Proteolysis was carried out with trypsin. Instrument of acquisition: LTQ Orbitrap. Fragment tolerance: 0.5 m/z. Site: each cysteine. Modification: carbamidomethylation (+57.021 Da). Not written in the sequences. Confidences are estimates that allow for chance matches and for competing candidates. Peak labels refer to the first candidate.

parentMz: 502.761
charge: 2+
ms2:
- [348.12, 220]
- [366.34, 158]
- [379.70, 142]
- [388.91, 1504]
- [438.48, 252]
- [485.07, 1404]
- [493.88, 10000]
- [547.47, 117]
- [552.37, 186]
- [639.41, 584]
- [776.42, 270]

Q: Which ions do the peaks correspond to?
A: 552.37 -> y4+, 639.41 -> y5+, 776.42 -> y6+, 388.91 -> y6++, 438.48 -> y7++, 348.12 -> b3-H2O+, 493.88 -> parent-H2O++

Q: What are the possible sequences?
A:
1) EVHSYLTR - near certain, 99%